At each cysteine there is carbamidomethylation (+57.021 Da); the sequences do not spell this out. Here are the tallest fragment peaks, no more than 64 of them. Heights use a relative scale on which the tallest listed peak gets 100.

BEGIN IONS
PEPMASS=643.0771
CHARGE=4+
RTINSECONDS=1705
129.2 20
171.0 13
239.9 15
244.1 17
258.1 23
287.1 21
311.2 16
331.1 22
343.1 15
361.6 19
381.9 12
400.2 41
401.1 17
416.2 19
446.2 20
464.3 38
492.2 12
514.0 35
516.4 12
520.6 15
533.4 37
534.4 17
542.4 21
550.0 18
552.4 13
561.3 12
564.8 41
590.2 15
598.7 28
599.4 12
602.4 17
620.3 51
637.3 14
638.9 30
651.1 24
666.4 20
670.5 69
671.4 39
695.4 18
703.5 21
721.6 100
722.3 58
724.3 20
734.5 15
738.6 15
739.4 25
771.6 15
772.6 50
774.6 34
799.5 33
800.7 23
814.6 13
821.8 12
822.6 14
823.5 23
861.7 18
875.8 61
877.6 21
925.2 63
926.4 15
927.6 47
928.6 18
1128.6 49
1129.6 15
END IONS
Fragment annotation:
y2 +PK: 244.1
y3 +S: 331.1
y4 +N[Deamidated]: 446.2
y5 +S: 533.4
y6 +S: 620.3
y9 +GVT: 877.6
y12 +PPG: 1128.6
y15^2+ +GKE: 722.3
y16^2+ +T: 772.6
y17^2+ +V: 821.8
b5: 542.4
b7 +GA: 670.5
b8 +E: 799.5
b8^2+: 400.2
b9 +Q: 927.6
b9^2+: 464.3
b18^2+: 875.8
b19^2+ +V: 925.2
y6-H2O: 602.4
a1 or y1-H2O: 129.2
b10^2+ or b15^3+: 514.0
y5-NH3 or y11^2+: 516.4
b11^2+ or y12^2+: 564.8
b14^2+ or y7: 721.6
parent-H2O^4+: 638.9
y5 iso1: 534.4
b7 iso1: 671.4
b9 iso1: 928.6
y12 iso1: 1129.6
Likeliest peptide: RLNSAGAEQVTGKEPPGGVTSSN[Deamidated]SPK (firm, 98%)
Formula: C106H177N33O41
Monoisotopic mass: 2568.2780 Da
Mass error: +0.5 ppm
Backbone bonds with an ion: 15 of 25
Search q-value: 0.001
Precursor neutral mass: 2568.279 Da

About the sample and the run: The sample comes from Methylorubrum extorquens PA1. Recorded for this sample: strain: PA1; material: bacterial cells; setting: in planta (Arabidopsis thaliana phyllosphere). The proteins were cleaved with trypsin. MS/MS on Orbitrap Fusion, fragmentation by HCD. Expect fragment mass errors of up to 0.5 m/z.